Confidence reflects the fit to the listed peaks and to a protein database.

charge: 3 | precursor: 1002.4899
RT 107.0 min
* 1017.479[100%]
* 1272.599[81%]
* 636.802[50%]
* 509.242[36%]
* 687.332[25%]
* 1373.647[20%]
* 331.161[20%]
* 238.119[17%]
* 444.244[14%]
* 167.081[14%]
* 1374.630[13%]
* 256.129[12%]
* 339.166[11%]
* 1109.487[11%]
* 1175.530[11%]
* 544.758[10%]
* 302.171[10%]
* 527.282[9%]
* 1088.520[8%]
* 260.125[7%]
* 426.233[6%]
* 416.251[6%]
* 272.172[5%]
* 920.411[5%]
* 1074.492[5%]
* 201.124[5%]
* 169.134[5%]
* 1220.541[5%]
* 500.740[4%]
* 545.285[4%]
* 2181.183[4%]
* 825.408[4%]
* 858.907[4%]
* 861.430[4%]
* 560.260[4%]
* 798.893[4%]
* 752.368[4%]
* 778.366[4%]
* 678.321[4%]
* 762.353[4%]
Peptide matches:
1) STAALTSQTGSSSGPVTVTPSAPGTTTC(cam)QPR: 0.90
Elemental formula: C122H205N37O49S
Error: +2.4 ppm
Protein: Mucin-5B (MUC5B, Q9HC84)
Taxon: Homo sapiens
Stretches of unproven order: S1-A3, S7-T9, G10-V18, P20-S21, P23-T25, C28-Q29, P30-R31
Peak assignments: y2 (272.17) | y4 (560.26) | y6 (762.35) | y9 (1017.48) | y9^2 (509.24) | y10 (1088.52) | y10^2 (544.76) | y12 (1272.60) | y12^2 (636.80) | y13 (1373.65) | y13^2 (687.33) | b3 (260.13) | b4 (331.16) | b5 (444.24) | b6 (545.29) | b9 (861.43) | y13-18^2 (678.32) | b5-18 (426.23) | b6-18 (527.28) | b12-18 (1074.49) | a5 (416.25) | internal-VT (201.12) | internal-PSA-18 (238.12) | internal-PSA (256.13) | internal-LTS (302.17)

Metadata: Taxonomy: Homo sapiens. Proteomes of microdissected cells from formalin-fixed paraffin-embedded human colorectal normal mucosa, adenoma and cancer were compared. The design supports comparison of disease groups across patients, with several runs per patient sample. Experimental condition: material: colorectal tissue, microdissected cells (FFPE); clinical group: cancer. The peptides result from digestion with trypsin. Precursors were fragmented using HCD.